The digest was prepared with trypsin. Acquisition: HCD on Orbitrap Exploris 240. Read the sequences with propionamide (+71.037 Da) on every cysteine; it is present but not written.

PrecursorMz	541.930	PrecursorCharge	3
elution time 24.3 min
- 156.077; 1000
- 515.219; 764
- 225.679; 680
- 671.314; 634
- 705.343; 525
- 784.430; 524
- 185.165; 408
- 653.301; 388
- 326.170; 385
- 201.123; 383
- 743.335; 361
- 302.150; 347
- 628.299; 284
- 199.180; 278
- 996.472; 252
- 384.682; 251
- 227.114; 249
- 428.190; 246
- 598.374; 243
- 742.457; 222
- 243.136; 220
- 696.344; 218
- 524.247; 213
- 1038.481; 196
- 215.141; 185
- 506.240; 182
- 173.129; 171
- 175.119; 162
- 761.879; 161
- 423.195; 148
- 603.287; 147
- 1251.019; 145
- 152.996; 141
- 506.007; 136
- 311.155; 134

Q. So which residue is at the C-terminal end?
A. Histidine, i.e. H.

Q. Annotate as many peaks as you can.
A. y1 156.077; y5 515.219; b6 671.314; b6-18 653.301; int(PLD) 326.170; int(LS) 201.123; y7 743.335; y6 628.299; b9 996.472; b7^2 384.682; y2 227.114; y4 428.190; b5 524.247; b5-18 506.240; int(LS-28) 173.129; b4 423.195

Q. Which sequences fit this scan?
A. GDIHTFPLDLSNSAH
How sure: high

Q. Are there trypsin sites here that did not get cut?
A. No.

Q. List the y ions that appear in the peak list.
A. y1, y2, y4, y5, y6 and y7.